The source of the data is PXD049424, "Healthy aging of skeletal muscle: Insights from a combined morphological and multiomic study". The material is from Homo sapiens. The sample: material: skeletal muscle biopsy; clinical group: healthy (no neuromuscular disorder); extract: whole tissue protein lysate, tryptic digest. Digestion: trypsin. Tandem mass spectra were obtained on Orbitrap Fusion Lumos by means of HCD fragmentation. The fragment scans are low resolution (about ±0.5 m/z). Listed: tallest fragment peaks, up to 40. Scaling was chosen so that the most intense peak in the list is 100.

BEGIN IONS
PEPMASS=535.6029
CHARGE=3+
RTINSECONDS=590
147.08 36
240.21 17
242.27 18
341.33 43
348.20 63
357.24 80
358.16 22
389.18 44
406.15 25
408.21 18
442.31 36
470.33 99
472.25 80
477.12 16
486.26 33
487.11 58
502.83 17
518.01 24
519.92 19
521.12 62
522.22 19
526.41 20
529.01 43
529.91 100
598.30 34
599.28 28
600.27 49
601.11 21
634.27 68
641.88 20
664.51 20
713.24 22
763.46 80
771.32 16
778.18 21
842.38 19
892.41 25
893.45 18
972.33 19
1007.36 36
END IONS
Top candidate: (fo)-KIAEKDEEIDQMK
Certainty: favoured
Other candidates: KIAEK(fo)DEEIDQMK (outside chance)
Too few site-determining ions to place the modification firmly.
Protein's organism: Homo sapiens
Marked peaks for the first candidate:
147.08,y(1)+
242.27,a(2)+
341.33,b(3)+
348.20,b(6)-H2O++
357.24,b(6)++
406.15,y(3)+
470.33,b(4)+
477.12,b(8)-H2O++
486.26,b(8)++
487.11,b(12)+++
521.12,y(4)+
522.22,y(4)+ iso1
529.91,prec-H2O+++
598.30,b(5)+
600.27,b(10)++
634.27,y(5)+
664.51,b(11)++
713.24,b(6)+
763.46,y(6)+
842.38,b(7)+
892.41,y(7)+
893.45,y(7)+ iso1
1007.36,y(8)+